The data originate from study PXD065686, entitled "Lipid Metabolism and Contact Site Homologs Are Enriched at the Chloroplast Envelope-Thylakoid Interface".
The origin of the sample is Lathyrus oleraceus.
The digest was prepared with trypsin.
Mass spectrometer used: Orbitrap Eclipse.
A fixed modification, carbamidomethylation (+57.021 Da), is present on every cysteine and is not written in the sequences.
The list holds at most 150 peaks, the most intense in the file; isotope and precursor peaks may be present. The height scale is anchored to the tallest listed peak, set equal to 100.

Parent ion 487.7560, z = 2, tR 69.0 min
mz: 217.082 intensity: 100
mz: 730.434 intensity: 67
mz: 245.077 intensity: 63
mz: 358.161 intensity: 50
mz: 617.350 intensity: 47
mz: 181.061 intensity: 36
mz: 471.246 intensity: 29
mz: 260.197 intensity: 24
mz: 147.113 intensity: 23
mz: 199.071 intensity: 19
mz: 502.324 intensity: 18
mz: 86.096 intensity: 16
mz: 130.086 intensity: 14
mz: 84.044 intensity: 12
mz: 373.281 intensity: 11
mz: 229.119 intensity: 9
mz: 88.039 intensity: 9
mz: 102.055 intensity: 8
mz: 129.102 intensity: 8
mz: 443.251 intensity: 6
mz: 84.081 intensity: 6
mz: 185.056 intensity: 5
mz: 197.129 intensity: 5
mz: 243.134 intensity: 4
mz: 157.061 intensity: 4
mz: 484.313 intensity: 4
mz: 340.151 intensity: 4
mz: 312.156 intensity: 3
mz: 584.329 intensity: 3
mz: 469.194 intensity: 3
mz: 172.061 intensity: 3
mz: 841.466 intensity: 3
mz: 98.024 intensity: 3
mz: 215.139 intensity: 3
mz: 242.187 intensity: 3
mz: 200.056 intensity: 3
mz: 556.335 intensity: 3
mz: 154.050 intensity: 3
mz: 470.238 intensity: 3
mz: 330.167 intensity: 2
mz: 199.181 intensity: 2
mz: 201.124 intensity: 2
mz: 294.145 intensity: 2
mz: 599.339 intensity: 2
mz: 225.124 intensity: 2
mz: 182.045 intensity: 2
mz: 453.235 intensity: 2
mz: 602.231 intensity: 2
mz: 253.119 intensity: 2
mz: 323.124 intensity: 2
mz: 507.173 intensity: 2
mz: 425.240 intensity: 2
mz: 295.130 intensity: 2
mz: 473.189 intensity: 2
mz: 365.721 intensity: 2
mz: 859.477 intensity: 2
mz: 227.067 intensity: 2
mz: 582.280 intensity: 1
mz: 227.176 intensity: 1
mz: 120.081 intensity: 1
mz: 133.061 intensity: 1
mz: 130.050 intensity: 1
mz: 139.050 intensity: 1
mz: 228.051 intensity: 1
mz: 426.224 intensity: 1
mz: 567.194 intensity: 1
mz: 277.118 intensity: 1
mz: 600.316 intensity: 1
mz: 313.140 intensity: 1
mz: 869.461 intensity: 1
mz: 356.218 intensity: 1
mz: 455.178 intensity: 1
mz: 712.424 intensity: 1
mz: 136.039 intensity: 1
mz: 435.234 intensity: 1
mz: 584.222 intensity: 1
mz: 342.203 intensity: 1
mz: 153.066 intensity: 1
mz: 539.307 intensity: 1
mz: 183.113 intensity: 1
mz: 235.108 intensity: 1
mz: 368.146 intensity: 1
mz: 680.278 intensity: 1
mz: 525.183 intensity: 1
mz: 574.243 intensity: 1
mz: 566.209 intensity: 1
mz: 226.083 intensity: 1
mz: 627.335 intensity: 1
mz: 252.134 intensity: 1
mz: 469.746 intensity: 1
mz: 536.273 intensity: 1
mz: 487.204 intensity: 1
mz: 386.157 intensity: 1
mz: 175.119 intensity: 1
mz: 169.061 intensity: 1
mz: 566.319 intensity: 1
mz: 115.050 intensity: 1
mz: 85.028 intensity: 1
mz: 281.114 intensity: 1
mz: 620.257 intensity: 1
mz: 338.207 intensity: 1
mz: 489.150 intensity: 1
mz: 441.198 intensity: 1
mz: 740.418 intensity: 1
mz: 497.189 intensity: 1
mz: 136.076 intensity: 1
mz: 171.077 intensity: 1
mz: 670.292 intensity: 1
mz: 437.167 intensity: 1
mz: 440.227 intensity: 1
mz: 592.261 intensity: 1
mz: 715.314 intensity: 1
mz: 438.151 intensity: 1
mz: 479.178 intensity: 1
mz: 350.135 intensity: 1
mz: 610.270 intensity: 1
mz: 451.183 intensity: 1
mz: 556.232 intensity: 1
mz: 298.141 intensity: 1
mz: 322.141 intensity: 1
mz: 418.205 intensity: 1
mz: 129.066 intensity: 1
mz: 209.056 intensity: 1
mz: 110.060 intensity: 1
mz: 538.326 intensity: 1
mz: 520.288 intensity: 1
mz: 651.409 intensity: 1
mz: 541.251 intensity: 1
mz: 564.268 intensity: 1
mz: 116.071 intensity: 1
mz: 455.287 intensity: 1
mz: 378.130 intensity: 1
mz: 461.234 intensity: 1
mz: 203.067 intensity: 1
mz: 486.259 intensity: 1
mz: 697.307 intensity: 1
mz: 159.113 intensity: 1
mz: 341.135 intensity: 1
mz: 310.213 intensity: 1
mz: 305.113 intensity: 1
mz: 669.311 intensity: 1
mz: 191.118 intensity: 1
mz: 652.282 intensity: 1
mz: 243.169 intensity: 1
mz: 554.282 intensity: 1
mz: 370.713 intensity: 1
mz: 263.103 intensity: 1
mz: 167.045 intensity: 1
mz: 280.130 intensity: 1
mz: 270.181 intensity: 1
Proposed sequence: DELDELIK
Certainty: near certain
Mods: none | Elemental formula: C42H71N9O17 | Calculated mass: 973.4968 Da | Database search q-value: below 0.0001 | Observed mass: 973.497 Da
Ions assigned:
84.044 → Imm-E-H2O
84.081 → Imm-K-NH3
86.096 → Imm-L/I
88.039 → a1+
102.055 → Imm-E
129.102 → y1-H2O+
130.086 → y1-NH3+
147.113 → y1+
199.181 → int. LI-CO
201.124 → int. LD-CO
215.139 → int. EL-CO
217.082 → a2+
225.124 → int. EL-H2O
227.067 → b2-H2O+
227.176 → int. LI
229.119 → int. LD
242.187 → y2-H2O+
243.134 → int. EL
243.169 → y2-NH3+
245.077 → b2+
260.197 → y2+
330.167 → a3+
338.207 → int. ELI-H2O
340.151 → b3-H2O+
356.218 → int. ELI
358.161 → b3+
365.721 → y6++
373.281 → y3+
455.178 → b4-H2O+
471.246 → int. LDEL
473.189 → b4+
484.313 → y4-H2O+
487.204 → int. ELDE
502.324 → y4+
584.222 → b5-H2O+
599.339 → y5-H2O+
602.231 → b5+
617.350 → y5+
697.307 → b6-H2O+
712.424 → y6-H2O+
715.314 → b6+
730.434 → y6+
841.466 → y7-H2O+
859.477 → y7+